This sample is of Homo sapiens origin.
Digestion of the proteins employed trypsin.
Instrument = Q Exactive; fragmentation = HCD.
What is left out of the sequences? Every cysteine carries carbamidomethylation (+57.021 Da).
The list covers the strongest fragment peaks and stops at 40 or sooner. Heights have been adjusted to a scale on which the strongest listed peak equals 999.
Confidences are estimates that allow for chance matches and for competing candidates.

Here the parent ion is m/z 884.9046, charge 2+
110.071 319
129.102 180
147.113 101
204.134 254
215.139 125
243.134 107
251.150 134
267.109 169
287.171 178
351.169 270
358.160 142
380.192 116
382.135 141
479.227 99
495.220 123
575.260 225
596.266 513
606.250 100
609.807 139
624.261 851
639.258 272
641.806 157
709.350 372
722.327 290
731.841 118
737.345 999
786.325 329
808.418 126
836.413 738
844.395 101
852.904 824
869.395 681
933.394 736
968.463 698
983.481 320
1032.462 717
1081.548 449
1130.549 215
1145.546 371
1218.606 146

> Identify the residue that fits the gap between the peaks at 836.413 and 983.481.
The residue matching the gap of 147.068 is phenylalanine (F), residue mass 147.068.

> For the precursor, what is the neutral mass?
First m/z − 1.00728, then × 2: 1767.795 Da.

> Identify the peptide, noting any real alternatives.
LEDEHLVFFCQM(+15.99)GK
Est. probability: 99%
Alternative assignments: none

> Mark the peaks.
Imm-H = 110.071, y1-H2O = 129.102, y1 = 147.113, y2 = 204.134, a2 = 215.139, b2 = 243.134, internal-HL = 251.150, internal-EH = 267.109, y3-CH4SO = 287.171, y3 = 351.169, b3 = 358.160, internal-EHL = 380.192, internal-DEH = 382.135, y4 = 479.227, internal-DEHL = 495.220, y5-CH4SO = 575.260, a5 = 596.266, b5-H2O = 606.250, y10-CH4SO^2 = 609.807, b5 = 624.261, y5 = 639.258, y10^2 = 641.806, a6 = 709.350, y6-CH4SO = 722.327, b6 = 737.345, y6 = 786.325, a7 = 808.418, b7 = 836.413, precursor-CH4SO^2 = 852.904, y7-CH4SO = 869.395, y7 = 933.394, y8-CH4SO = 968.463, b8 = 983.481, y8 = 1032.462, y9-CH4SO = 1081.548, b9 = 1130.549, y9 = 1145.546, y10-CH4SO = 1218.606

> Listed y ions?
y1, y2, y3, y4, y5, y6, y7, y8, y9 and y10.

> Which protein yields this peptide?
Thiosulfate:glutathione sulfurtransferase (TSTD1, Q8NFU3), residues 70 to 83.